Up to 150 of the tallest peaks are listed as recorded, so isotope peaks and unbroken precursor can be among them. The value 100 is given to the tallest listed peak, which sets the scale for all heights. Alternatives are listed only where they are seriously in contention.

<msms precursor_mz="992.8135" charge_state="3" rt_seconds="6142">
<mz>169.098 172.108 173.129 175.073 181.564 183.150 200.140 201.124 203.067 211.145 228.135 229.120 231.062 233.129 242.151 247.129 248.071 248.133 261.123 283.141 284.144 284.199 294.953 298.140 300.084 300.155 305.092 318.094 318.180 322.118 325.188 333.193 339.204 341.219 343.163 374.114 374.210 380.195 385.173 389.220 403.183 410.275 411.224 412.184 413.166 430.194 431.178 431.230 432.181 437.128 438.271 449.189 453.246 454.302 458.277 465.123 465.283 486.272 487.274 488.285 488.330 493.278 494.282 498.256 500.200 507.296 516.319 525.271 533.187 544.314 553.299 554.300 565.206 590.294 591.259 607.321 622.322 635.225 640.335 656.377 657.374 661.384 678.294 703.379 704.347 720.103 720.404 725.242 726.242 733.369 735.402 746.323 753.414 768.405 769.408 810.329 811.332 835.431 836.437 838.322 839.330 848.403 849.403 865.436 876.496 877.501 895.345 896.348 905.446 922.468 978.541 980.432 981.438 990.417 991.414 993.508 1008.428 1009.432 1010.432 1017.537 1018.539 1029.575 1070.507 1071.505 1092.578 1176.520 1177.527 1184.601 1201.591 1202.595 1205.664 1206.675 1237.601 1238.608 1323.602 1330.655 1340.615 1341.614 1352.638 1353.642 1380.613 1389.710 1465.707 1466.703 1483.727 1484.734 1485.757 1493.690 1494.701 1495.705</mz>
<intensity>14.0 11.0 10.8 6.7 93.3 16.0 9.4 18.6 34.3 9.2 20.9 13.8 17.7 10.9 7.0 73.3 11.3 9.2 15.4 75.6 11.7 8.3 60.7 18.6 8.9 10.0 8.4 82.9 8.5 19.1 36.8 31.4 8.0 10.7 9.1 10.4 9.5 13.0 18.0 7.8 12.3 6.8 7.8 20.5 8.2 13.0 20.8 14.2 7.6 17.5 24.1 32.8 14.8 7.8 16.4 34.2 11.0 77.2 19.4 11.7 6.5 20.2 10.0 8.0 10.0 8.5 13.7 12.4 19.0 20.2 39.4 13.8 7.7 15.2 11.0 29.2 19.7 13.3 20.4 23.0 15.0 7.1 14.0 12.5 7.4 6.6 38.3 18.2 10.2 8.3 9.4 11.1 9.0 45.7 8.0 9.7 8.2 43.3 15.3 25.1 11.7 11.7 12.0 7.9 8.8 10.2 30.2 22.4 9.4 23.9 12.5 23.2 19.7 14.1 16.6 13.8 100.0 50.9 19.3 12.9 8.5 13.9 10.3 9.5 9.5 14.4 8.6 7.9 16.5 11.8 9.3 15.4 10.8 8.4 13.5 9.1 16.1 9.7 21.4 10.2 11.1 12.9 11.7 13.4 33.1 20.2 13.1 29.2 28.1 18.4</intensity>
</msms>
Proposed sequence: C(cam)SGC(cam)PYLGLPAFK(ac)PGQPINLDSISDDL
Probability: 0.90
PTMs: carbamidomethylation on C1, carbamidomethylation on C4 and acetylation on K13 | Bond coverage: 13 of 26 | Protein: Fe-S cluster assembly protein DRE2 (DRE2, P36152) | Organism: Saccharomyces cerevisiae | Order not fixed by the main ion series: C1-S2, P5-Y6, P10-A11, P14-Q16, P17-I23, S24-D25, D26-L27
Peaks accounted for: y(2)-H2O = 229.12, y(2) = 247.13, b(2) = 248.07, y(2)+i = 248.13, int. PGQ = 283.14, int. PGQ+i = 284.14, int. LGL = 284.20, int. SDD-H2O = 300.08, b(3) = 305.09, int. SDD = 318.09, int. K(ac)PG = 325.19, int. QPI = 339.20, int. INL = 341.22, int. NLD = 343.16, int. PYL = 374.21, int. PGQP = 380.20, int. AFK(ac) = 389.22, int. DSIS = 403.18, int. NLDS = 430.19, y(4)-H2O = 431.18, int. PYLG = 431.23, y(4)-H2O+i = 432.18, a(4) = 437.13, int. PINL = 438.27, y(4) = 449.19, int. K(ac)PGQ = 453.25, b(4) = 465.12, int. PAFK(ac) = 486.27, int. PAFK(ac)+i = 487.27, int. PGQPI = 493.28, int. PGQPI+i = 494.28, int. PYLGL = 544.31, int. PINLD = 553.30, int. PINLD+i = 554.30, int. PGQPIN = 607.32, int. PINLDS = 640.34, b(6) = 725.24, b(6)+i = 726.24, y(7)-H2O = 746.32, a(7) = 810.33, a(7)+i = 811.33, b(7) = 838.32, b(7)+i = 839.33, b(8) = 895.35, b(8)+i = 896.35, a(9) = 980.43, a(9)+i = 981.44, b(9)-H2O = 990.42, b(9)-H2O+i = 991.41, b(9) = 1008.43, b(9)+i = 1009.43, b(9)+2i = 1010.43, b(11) = 1176.52, b(11)+i = 1177.53, y(11) = 1201.59, y(11)+i = 1202.60, b(12) = 1323.60, y(14)-H2O = 1465.71, y(14)-NH3 = 1466.70, y(14) = 1483.73, y(14)+i = 1484.73, b(13) = 1493.69, b(13)+i = 1494.70, b(13)+2i = 1495.71

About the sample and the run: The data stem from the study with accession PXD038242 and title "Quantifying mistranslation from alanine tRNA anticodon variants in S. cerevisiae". In terms of species, the sample is from Saccharomyces cerevisiae. The digesting enzyme was trypsin. Measured on Orbitrap Eclipse (HCD).